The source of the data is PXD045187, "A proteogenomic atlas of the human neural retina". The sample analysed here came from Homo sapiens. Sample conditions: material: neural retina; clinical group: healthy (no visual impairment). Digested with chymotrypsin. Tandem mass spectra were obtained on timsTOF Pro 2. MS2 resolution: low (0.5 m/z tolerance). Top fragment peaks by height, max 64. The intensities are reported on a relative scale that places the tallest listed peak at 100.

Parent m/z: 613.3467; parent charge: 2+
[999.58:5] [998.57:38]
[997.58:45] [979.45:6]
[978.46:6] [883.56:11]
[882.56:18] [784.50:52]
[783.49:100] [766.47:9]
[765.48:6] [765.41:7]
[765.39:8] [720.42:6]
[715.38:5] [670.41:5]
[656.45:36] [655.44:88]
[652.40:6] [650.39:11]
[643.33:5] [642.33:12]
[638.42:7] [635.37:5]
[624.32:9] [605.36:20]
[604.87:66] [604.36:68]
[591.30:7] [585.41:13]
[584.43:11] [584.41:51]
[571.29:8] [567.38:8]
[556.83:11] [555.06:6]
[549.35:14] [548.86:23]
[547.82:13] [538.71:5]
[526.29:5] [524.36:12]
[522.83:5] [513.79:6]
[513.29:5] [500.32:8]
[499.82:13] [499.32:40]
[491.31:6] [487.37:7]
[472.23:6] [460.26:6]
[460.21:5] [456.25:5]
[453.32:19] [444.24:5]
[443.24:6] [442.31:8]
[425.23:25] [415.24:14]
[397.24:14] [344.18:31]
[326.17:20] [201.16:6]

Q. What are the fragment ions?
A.
201.16: a2
326.17: b3-H2O
344.18: b3
415.24: a4
425.23: b4-H2O
443.24: b4
487.37: y4
499.32: y9^2+
547.82: b10^2+
548.86: y10^2+
567.38: y5-NH3
571.29: b5
584.41: y5
604.36: prec-H2O^2+
624.32: b6-H2O
638.42: y6-NH3
642.33: b6
643.33: b6 isotope
655.44: y6
656.45: y6 isotope
765.48: y7-H2O
766.47: y7-NH3
783.49: y7
784.50: y7 isotope
882.56: y8
883.56: y8 isotope
997.58: y9

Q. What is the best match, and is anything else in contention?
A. EVDVQAPRAKL (0.99)

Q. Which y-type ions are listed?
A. y4, y5, y6, y7, y8, y9 and y10.

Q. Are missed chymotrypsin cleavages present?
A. Count: 0.

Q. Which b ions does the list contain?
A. b3, b4, b5, b6 and b10.